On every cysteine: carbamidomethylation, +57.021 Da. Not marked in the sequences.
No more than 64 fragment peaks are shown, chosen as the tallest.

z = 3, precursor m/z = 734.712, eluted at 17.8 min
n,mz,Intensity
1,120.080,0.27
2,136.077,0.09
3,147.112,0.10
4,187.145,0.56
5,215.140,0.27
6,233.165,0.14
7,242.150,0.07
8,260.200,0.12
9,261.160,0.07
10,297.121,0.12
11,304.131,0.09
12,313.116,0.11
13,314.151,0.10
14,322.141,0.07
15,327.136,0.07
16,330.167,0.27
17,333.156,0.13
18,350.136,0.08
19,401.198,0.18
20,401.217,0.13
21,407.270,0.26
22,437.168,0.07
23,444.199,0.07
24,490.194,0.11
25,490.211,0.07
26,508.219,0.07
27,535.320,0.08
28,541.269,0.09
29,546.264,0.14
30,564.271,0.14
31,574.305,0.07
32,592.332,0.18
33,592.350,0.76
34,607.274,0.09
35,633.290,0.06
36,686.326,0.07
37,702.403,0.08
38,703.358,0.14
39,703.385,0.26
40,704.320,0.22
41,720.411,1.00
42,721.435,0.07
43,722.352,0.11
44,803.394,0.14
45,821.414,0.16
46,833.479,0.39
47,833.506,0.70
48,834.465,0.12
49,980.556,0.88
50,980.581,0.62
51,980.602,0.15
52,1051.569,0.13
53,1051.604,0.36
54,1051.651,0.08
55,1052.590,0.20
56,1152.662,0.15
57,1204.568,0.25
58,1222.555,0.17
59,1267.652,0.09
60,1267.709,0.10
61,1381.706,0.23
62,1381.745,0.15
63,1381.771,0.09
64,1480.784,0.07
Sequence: TIDAYSAVNDTAFLQGQFIK, probability 0.99
Modified residues: none
Chemical formula: C100H152N24O32
Calculated mass: 2201.1004 Da
Intensity explained: 67%
Cleavages seen: 17 of 19
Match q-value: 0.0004
Stretches of unproven order: T1-I2, S6-A7
Assignments: imm(F) at 120.080, imm(Y) at 136.077, y1 at 147.112, a2 at 187.145, b2 at 215.140, int(FL-CO) at 233.165, int(LQ) at 242.150, y2 at 260.200, int(FL) at 261.160, int(AYS-H2O) at 304.131, int(AYS) at 322.141, b3 at 330.167, int(GQF) at 333.156, int(DAY) at 350.136, b4 at 401.198, y3 at 407.270, int(DAYS) at 437.168, y4 at 535.320, b5-H2O at 546.264, b5 at 564.271, y5 at 592.350, b6-H2O at 633.290, y6-NH3 at 703.385, b7-H2O at 704.320, y6 at 720.411, b8-H2O at 803.394, b8 at 821.414, y7 at 833.479, y8 at 980.556, y9 at 1051.604, y10 at 1152.662, b12-H2O at 1204.568, b12 at 1222.555, y11 at 1267.652, y12 at 1381.706, y13 at 1480.784

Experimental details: This one is from Strongyloides stercoralis. The study characterises the proteome of Strongyloides stercoralis infective third-stage larvae (iL3) cultured from the stool of an infected person. Identified proteins were annotated by GO and InterPro terms and screened for low homology and predicted B-cell epitopes to propose serodiagnostic candidates. There is no comparison between conditions. Sample details: material: infective third-stage larvae (iL3); time: 3 days agar plate culture; extract: RapiGest SF in TEAB lysate, tryptic digest. The peptides result from digestion with trypsin. Spectra from TripleTOF 5600.